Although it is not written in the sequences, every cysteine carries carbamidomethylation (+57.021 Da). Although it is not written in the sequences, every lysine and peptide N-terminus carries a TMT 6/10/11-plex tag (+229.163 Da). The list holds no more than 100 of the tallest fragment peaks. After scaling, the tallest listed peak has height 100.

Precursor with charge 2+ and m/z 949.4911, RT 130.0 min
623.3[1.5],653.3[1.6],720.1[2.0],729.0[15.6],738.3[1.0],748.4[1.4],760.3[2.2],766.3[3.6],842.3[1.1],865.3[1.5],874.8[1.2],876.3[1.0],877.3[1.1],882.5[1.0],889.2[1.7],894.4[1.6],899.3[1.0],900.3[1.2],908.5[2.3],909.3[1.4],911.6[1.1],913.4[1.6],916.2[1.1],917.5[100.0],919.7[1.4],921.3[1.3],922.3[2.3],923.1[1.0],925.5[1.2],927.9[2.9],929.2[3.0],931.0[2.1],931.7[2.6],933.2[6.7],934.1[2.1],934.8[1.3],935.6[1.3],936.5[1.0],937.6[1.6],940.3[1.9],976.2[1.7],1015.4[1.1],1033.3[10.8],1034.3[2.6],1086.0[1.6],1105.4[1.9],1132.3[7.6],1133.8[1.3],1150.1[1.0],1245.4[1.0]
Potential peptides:
#1 GGLM[Oxidation]QCEELIAYLR, probability 0.60
#2 YLDQIGNMTSSQRR, probability 0.05
#3 something unlisted, probability 0.35
Another sequence also explains some of the peaks.
Fragment annotation for the first candidate: -

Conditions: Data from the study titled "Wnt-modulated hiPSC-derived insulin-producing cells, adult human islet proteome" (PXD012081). The sample originates from Homo sapiens. The sample: run type: fraction series; material: hiPSC-derived pancreatic endocrine cells and adult pancreatic islets (mixed in TMT pool); extract: basic pH reversed-phase peptide fraction. For digestion, trypsin was used. The measurements used Orbitrap Fusion as the mass spectrometer and CID for fragmentation. Fragment masses are of low resolution, good to about 0.5 m/z.